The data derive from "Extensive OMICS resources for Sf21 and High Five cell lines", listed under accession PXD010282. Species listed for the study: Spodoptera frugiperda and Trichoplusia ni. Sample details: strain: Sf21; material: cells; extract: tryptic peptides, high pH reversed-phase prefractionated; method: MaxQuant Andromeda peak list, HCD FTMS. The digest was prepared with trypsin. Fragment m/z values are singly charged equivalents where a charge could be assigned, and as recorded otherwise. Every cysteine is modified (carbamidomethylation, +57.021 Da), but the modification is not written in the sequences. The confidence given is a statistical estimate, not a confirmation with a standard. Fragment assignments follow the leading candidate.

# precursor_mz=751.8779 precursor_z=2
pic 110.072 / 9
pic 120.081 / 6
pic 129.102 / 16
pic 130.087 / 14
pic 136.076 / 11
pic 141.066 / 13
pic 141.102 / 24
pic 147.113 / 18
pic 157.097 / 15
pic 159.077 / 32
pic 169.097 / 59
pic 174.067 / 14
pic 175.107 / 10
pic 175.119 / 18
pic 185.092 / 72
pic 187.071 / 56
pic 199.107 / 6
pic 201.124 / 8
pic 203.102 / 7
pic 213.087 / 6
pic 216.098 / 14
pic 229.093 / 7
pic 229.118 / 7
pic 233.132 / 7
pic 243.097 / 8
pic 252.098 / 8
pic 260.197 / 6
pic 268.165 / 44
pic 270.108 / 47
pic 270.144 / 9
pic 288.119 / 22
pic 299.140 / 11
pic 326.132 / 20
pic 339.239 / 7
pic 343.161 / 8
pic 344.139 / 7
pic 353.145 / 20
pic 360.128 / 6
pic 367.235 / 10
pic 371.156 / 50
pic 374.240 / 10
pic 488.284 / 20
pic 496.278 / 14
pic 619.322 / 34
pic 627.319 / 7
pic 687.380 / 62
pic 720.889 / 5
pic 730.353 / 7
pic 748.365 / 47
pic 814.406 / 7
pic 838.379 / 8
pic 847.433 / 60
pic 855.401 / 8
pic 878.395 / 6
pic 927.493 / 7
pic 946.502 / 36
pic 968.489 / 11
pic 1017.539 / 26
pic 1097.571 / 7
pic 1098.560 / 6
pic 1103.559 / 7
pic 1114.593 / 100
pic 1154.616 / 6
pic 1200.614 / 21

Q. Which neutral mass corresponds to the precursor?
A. 1501.741 Da, where the mass equals 2 times (m/z − 1.00728).

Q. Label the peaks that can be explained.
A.
147.11: y1
260.20: y2
374.24: y3
488.28: y4
619.32: y5
748.37: y6
847.43: y7
946.50: y8
1017.54: y9
1114.59: y10
187.07: b2
288.12: b3
129.10: y1-18
130.09: y1-17
730.35: y6-18
1097.57: y10-17
270.11: b3-18
371.16: b4-18
159.08: a2
141.10: PA-28 internal
169.10: PA internal
175.11: TT-28 internal
185.09: TT-18 internal
199.11: TP internal
201.12: VE-28 internal
203.10: TT internal
229.09: NN internal
229.12: VE internal
268.17: PAV internal
270.14: TPA internal
367.24: PAVV internal
496.28: PAVVE internal
627.32: PAVVEM internal

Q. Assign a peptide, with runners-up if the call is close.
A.
1. GETTPAVVEMNNIK, probability 0.85
2. AESTPAVVEMNNIK, probability 0.15
The fragments do not clearly separate these candidates.

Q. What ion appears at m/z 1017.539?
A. For m/z 1017.539, the assignment is y9: the last 9 residues (AVVEMNNIK), charge 1+.

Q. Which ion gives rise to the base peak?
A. The annotation at m/z 1114.593 is y10, which stands for the last 10 residues (PAVVEMNNIK), charge 1+.

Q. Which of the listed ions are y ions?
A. y1, y2, y3, y4, y5, y6, y7, y8, y9 and y10.